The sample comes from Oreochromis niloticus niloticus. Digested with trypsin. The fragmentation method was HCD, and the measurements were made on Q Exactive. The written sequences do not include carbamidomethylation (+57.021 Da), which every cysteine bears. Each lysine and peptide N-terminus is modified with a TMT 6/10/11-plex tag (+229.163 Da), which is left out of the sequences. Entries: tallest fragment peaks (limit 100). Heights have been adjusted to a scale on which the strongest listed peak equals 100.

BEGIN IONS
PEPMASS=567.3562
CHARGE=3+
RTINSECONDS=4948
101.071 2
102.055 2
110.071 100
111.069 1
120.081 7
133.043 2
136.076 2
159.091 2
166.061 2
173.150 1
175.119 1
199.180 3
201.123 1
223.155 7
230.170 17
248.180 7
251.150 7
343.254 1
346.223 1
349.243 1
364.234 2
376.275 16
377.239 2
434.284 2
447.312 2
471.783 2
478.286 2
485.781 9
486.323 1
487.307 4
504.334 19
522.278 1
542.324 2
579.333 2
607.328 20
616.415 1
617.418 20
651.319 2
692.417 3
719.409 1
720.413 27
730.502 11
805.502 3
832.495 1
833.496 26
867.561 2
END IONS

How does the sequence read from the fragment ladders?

The neutral mass is 1699.047 Da for the 3+ precursor at m/z 567.3562.

Beginning at water plus a proton (19.018), read the y ions from the C-terminus:
y1 376.275: +357.257 = K(+229.16)
y2 504.334: +128.059 = Q
y3 617.418: +113.084 = L/I
y4 730.502: +113.084 = L/I
y5 867.561: +137.059 = H
Step from the final y ion to the whole peptide (MH+): 832.49 = a stretch that the mass alone does not identify

b series, N-terminal end first, starting from the mass of a proton (1.007):
b1 377.239: +376.232 = F with the terminal +229.16
b2 478.286: +101.047 = T
b3 607.328: +129.042 = E
b4 720.413: +113.085 = L/I
b5 833.496: +113.083 = L/I

We match the spectrum to FTELIHLIQK, calculated mass 1699.044 Da. The mass differences alone cannot distinguish L from I.

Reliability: secure, 99%
Explained peaks:
376.275 y1+
504.334 y2+
617.418 y3+
730.502 y4+
867.561 y5+
434.284 y5++
377.239 b1+
478.286 b2+
607.328 b3+
720.413 b4+
833.496 b5+
485.781 b6++
542.324 b7++
486.323 y2-H2O+
487.307 y2-NH3+
349.243 a1+
579.333 a3+
692.417 a4+
805.502 a5+
223.155 int(IH-CO)
251.150 int(IH)
364.234 int(LIH)
101.071 imm. Q
102.055 imm. E
110.071 imm. H
120.081 imm. F
230.170 whole tag